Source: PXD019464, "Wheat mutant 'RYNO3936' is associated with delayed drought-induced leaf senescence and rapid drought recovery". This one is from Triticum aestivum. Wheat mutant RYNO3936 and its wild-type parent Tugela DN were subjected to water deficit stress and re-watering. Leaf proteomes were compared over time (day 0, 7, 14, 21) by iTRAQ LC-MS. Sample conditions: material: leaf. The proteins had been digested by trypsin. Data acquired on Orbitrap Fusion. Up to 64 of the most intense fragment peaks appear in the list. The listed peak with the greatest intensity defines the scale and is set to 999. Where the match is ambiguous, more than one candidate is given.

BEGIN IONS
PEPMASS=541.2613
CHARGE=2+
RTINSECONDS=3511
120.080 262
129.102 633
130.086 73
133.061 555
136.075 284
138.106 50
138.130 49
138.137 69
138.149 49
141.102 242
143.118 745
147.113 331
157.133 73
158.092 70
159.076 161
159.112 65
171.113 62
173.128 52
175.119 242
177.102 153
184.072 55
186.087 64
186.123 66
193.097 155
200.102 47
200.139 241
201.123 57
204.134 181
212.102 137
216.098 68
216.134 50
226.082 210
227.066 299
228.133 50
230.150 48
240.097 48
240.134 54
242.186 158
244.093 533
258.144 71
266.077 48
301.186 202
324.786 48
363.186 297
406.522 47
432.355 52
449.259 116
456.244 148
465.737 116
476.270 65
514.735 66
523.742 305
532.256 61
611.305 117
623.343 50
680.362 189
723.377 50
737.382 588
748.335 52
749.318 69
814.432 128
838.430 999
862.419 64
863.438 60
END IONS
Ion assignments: 838.430 is y8, 129.102 is y1-H2O, 737.382 is y7, 244.093 is b2, 147.113 is y1, 227.066 is b2-NH3, 363.186 is y3, 120.080 is F immonium, 226.082 is b2-H2O, 680.362 is y6, 130.086 is y1-NH3, 258.144 is y2-H2O, 216.098 is a2, 476.270 is y4, 532.256 is precursor-H2O++, 623.343 is y5
Likeliest peptide: DQTGGFLSEK 0.99
Monoisotopic mass: 1080.5088 Da
Residues whose order the peaks leave open: D1-Q2, S8-E9